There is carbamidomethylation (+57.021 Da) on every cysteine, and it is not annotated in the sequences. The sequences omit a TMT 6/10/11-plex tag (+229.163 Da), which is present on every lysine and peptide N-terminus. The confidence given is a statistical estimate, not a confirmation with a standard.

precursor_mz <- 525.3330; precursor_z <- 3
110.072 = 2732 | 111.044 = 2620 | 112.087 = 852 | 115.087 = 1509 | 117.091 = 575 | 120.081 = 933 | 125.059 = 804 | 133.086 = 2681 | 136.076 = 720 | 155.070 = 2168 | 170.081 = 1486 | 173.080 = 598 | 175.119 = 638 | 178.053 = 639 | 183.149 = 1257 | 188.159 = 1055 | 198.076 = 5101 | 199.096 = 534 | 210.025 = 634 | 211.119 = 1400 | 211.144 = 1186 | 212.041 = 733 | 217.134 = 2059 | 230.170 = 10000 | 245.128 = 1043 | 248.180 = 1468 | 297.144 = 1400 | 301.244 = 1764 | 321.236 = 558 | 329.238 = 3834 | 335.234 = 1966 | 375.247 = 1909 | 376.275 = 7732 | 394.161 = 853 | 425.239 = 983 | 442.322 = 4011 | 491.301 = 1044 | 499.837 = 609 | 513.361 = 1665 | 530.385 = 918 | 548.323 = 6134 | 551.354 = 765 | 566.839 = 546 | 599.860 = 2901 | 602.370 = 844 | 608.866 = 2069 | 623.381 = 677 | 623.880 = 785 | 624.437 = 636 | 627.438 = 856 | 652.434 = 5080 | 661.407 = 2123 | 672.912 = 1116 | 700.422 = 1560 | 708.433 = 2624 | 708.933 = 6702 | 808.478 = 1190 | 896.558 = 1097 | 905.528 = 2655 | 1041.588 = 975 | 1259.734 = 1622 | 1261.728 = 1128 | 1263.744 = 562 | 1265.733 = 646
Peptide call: VIARPFIGDK (confident, 99%)
Mods: only the fixed ones
Elemental formula: C68[13C]8H126N16[15N]2O17
Theoretical neutral mass: 1572.9757 Da
Share of listed intensity explained: 49%
Bonds covered: 9 of 9
Observed mass: 1572.977 Da
Annotated peaks: immonium R-NH3 112.087; immonium F 120.081; intact tag 230.170; a_1 301.244; b_1 329.238; b_4²⁺ 335.234; b_5-NH3²⁺ 375.247; y_1 376.275; b_2 442.322; y_2 491.301; b_3 513.361; y_3 548.323; y_8²⁺ 566.839; b_9²⁺ 599.860; y_9²⁺ 623.381; y_9²⁺ M+1 623.880; b_4-NH3 652.434; y_4 661.407; y_5 808.478; b_6-NH3 896.558; y_6 905.528

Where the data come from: Enzymatic digestion was performed using trypsin.